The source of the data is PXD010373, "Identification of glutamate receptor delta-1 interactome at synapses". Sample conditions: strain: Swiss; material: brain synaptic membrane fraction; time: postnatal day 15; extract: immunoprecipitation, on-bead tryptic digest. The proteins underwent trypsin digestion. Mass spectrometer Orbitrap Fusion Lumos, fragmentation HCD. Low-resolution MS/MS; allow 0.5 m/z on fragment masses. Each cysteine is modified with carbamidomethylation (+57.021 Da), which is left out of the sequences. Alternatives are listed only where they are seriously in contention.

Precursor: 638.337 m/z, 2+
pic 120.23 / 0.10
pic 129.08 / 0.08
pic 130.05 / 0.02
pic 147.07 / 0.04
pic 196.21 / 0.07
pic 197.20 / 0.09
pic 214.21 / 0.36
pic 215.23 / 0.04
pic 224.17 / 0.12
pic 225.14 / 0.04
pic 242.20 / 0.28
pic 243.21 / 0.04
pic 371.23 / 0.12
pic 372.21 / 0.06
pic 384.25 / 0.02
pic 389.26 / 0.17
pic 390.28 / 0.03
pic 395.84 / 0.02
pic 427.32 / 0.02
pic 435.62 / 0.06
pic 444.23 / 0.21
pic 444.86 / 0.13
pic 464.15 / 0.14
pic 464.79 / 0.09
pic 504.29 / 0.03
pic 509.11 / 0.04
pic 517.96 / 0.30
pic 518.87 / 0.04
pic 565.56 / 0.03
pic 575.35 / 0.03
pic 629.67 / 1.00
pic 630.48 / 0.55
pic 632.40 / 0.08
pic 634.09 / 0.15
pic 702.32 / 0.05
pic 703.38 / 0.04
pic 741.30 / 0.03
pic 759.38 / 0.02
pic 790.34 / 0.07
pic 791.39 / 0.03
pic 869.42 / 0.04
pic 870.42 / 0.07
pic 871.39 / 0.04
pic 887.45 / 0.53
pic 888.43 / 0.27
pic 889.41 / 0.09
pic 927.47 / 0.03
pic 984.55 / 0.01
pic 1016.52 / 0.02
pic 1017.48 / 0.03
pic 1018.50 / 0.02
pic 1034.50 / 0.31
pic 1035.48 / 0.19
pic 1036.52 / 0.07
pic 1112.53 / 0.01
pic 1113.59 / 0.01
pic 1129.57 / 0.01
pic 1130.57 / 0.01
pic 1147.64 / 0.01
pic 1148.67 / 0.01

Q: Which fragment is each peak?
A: y1 147.07; y4 504.29; y5 632.40; y7 790.34; y8 887.45; y9 1034.50; y9++ 517.96; b2 242.20; y1-H2O 129.08; y9-H2O 1016.52; y9-NH3 1017.48; b2-H2O 224.17; b9-NH3 984.55; b10-NH3 1112.53; a2 214.21; b3-H2O or y3-H2O 371.23; y3 or b3 389.26; y8++ or b8++ 444.23; precursor-H2O++ 629.67; imm(F) 120.23; y7 isotope 791.39; y8 isotope 888.43; y9-NH3 isotope 1018.50; y9 isotope 1035.48; b10-NH3 isotope 1113.59

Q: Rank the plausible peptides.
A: QIFPSAKDNQK 99%

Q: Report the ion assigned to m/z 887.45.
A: The peak at m/z 887.45 is the ion y8, which here means the last 8 residues (PSAKDNQK), charge 1+.